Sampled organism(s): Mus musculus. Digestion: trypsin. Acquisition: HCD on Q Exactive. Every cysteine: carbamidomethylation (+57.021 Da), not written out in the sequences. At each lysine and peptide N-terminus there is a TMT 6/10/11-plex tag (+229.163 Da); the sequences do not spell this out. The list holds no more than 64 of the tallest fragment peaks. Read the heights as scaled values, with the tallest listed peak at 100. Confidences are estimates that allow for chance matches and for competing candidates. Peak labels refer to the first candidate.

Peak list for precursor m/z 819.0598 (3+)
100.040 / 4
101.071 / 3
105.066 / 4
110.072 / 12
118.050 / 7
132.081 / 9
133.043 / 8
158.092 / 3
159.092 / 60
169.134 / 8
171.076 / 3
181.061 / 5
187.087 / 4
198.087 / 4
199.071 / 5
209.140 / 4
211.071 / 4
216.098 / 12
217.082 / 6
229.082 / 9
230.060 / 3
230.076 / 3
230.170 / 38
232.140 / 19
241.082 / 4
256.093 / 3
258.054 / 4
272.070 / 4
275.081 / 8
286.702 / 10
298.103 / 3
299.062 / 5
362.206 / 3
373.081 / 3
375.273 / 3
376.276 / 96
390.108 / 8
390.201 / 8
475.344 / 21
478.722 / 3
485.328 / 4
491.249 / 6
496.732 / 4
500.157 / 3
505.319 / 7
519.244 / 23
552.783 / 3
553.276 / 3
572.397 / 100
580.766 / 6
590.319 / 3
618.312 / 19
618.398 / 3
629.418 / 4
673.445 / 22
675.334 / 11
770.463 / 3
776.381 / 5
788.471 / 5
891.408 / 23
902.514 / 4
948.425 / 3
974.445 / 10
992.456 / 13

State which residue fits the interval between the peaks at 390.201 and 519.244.
Subtraction gives 129.043, which matches the residue mass of glutamate (E) (129.043).

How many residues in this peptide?
The peptide has 17 residues.

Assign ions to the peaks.
y1 +K 376.276
y2 +V 475.344
y3 +P 572.397
y3^2 286.702
y4 +T 673.445
y5 +D 788.471
y6 +N 902.514
b1 +C 390.201
b2 +E 519.244
b3 +V 618.312
b4 +G 675.334
b5 +T 776.381
b6 +D 891.408
b7 +T 992.456
y5-H2O 770.463
b7-H2O 974.445
a1 362.206
a2 491.249
a3 590.319
internal SQ-H2O 198.087
internal TD-H2O 199.071
internal SQ 216.098
internal TD 217.082
internal ND 230.076
internal CN 275.081
internal CND 390.108
imm Q 101.071
imm C(cam) 133.043
imm W 159.092
tag ion 230.170

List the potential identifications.
CEVGTDTWSQCNDTPVK 99%

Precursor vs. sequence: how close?
Calculation gives m/z 819.0593, hence an error of +0.6 ppm.

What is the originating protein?
Myomesin-1 (Myom1, Q62234), residues 529 to 545.

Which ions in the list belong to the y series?
y1, y2, y3, y4, y5 and y6.

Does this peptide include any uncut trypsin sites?
Zero.